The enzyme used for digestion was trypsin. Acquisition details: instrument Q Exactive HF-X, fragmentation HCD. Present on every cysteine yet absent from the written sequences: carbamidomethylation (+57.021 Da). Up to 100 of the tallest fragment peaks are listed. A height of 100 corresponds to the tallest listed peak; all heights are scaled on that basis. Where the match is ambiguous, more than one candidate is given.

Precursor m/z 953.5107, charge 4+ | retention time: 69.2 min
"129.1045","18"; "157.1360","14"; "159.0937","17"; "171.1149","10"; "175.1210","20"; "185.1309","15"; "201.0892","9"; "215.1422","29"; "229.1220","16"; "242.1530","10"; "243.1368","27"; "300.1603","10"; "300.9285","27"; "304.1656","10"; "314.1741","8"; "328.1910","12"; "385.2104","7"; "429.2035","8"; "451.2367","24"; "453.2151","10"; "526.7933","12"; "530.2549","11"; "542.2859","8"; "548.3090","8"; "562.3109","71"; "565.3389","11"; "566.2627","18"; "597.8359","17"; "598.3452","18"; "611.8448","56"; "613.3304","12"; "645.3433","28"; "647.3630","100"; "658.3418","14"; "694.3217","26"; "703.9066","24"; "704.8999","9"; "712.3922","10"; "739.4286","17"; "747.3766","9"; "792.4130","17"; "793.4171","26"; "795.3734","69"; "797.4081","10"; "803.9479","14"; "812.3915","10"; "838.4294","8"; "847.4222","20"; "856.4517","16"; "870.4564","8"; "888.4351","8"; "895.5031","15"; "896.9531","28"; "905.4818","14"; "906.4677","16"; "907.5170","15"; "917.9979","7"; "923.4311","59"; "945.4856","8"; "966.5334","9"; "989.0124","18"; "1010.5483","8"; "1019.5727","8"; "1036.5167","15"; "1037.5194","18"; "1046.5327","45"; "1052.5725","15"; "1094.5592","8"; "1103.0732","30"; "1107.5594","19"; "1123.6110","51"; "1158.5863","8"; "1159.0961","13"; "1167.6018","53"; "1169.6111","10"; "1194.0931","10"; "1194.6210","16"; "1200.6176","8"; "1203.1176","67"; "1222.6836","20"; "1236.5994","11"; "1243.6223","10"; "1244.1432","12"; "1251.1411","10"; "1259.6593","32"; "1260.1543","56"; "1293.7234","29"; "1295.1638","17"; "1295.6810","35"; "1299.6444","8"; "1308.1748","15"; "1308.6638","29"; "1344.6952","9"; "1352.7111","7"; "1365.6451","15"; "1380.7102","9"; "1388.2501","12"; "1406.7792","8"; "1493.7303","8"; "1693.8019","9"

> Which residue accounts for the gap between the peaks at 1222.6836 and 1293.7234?
The spacing of 71.0398 matches alanine (A), whose residue mass is 71.0371.

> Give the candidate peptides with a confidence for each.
{"LDVSDKPTPVAVAIAELDALVAEKEEAIQTQDFER": "99%"}

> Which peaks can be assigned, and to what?
- 175.1210: y1
- 304.1656: y2
- 451.2367: y3
- 566.2627: y4
- 694.3217: y5
- 795.3734: y6
- 923.4311: y7
- 1036.5167: y8
- 1107.5594: y9
- 1236.5994: y10
- 1365.6451: y11
- 1493.7303: y12
- 747.3766: y12 2+
- 1693.8019: y14
- 847.4222: y14 2+
- 896.9531: y15 2+
- 989.0124: y17 2+
- 1046.5327: y18 2+
- 1103.0732: y19 2+
- 1167.6018: y20 2+
- 1203.1176: y21 2+
- 1259.6593: y22 2+
- 1295.1638: y23 2+
- 1344.6952: y24 2+
- 229.1220: b2
- 328.1910: b3
- 530.2549: b5
- 658.3418: b6
- 856.4517: b8
- 1052.5725: b10
- 526.7933: b10 2+
- 1123.6110: b11
- 562.3109: b11 2+
- 1222.6836: b12
- 611.8448: b12 2+
- 1293.7234: b13
- 647.3630: b13 2+
- 703.9066: b14 2+
- 739.4286: b15 2+
- 803.9479: b16 2+
- 917.9979: b18 2+
- 1388.2501: b27 2+
- 453.2151: y7-H2O 2+
- 888.4351: y15-NH3 2+
- 1037.5194: y18-H2O 2+
- 1094.5592: y19-NH3 2+
- 1158.5863: y20-H2O 2+
- 1159.0961: y20-NH3 2+
- 1194.0931: y21-H2O 2+
- 1251.1411: y22-NH3 2+
- 838.4294: b8-H2O
- 157.1360: internal AI-CO
- 171.1149: internal VA
- 185.1309: internal AI
- 201.0892: internal AE
- 215.1422: internal EL-CO
- 242.1530: internal IQ
- 243.1368: internal EL
- 300.1603: internal LDA
- 314.1741: internal IAE
- 385.2104: internal AIAE
- 429.2035: internal AELD
- 565.3389: internal PTPVAV
- 1260.1543: y22 2+ isotope

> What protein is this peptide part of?
ATP-dependent Clp protease ATP-binding subunit ClpC (CKN69_07435, A0A2R7ZQK6, Carnobacterium divergens), residues 413 to 447 (other genes whose proteins hold it: 1).